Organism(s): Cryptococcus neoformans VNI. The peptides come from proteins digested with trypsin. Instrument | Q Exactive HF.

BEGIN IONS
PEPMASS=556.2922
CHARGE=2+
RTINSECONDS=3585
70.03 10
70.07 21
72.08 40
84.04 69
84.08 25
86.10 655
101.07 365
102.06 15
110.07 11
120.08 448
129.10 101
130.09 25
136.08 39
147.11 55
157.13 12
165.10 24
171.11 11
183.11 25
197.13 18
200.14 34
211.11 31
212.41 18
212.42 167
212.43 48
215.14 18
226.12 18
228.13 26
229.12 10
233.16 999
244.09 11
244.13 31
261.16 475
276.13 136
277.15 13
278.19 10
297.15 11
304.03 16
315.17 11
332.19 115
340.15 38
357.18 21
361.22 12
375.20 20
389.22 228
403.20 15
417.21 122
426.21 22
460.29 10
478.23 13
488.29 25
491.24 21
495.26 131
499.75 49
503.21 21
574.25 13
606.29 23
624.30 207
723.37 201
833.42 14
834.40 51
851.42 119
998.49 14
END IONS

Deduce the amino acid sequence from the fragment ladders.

The 2+ precursor ion, m/z 556.2922, has neutral mass 1110.570 Da.

y series read C-terminus first; origin at water plus a proton (19.018):
y1 147.11: +128.09 = K
y3 332.19: +185.08 = tentatively A + N, or G + Q, order unknown
y4 495.26: +163.07 = Y
y5 624.30: +129.04 = E
y6 723.37: +99.07 = V
y8 998.49: +275.12 = tentatively F + Q, or K + M(+15.99), order unknown
Last y ion to MH+: 113.09 = L/I

Start at 1.007 (a proton) and follow the b series from the N-terminus:
b2 261.16: +260.15 = tentatively F + L/I, order unknown
b3 389.22: +128.06 = Q
b4 488.29: +99.07 = V
b(n) 851.42: +363.13 = a gap that this step does not resolve
How far from the last b ion to MH+ minus water? 242.15 = tentatively E + L/I, or K + N, order unknown

From b 261.16, y 998.49 and the neutral mass: 147.07 = F
From b 851.42, y 332.19 and the neutral mass: 71.03 = A
From b 851.42, y 147.11 and the neutral mass: 114.05 = N

Result: LFQVEYANK, 1110.571 Da (calculated). The ladders do not distinguish L from I.

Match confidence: 99%
Annotated peaks:
mz,ion
72.08,V immonium
84.04,E-18 immonium
84.08,K-17 immonium
86.10,L/I immonium
101.07,Q immonium
102.06,E immonium
120.08,F immonium
129.10,y1-18
130.09,y1-17
136.08,Y immonium
147.11,y1
200.14,int. QV-28
211.11,int. VE-18
228.13,int. QV
229.12,int. VE
233.16,a2
244.13,y2-17
261.16,b2
276.13,int. FQ
315.17,y3-17
332.19,y3
357.18,int. QVE
361.22,a3
375.20,int. FQV
389.22,b3
417.21,y7-18(2+)
426.21,y7(2+)
460.29,a4
478.23,y4-17
488.29,b4
491.24,y8-17(2+)
495.26,y4
499.75,y8(2+)
606.29,y5-18
624.30,y5
723.37,y6
833.42,b7-18
834.40,b7-17
851.42,b7
998.49,y8